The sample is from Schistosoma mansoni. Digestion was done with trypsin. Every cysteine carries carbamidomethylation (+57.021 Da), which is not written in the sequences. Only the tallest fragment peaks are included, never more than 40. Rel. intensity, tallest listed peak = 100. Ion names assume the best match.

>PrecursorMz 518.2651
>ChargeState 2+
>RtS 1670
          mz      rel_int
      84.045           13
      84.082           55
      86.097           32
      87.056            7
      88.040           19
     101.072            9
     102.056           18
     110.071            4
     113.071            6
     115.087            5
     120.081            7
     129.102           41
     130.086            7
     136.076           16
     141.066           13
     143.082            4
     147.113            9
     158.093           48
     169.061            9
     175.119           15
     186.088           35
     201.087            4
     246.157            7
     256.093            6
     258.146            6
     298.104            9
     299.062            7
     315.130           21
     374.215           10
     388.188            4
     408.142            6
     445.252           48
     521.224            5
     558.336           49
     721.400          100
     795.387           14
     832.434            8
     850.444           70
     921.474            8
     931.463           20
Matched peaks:
175.119 y(1)+
246.157 y(2)+
374.215 y(3)+
445.252 y(4)+
558.336 y(5)+
721.400 y(6)+
850.444 y(7)+
921.474 y(8)+
186.088 b(2)+
315.130 b(3)+
832.434 y(7)-H2O+
169.061 b(2)-NH3+
298.104 b(3)-NH3+
87.056 a(1)+
158.093 a(2)+
201.087 int(AE)
84.045 immonium E-H2O
86.097 immonium L/I
101.072 immonium Q
102.056 immonium E
136.076 immonium Y
Proposed peptide: NAEYLAQAR
ID confidence: almost certain, 99%
Mods: none
Monoisotopic mass: 1034.5145 Da
Precursor error: +1.1 ppm
Backbone bonds with an ion: 8 of 8
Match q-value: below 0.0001
Protein: Putative sperm nuclear basic protein PL-I isoform PLIb (A0A3Q0KTJ0)
Residues: 270-278
Protein's organism: Schistosoma mansoni
Measured neutral mass: 1034.516 Da
Order not fixed by the main ion series: none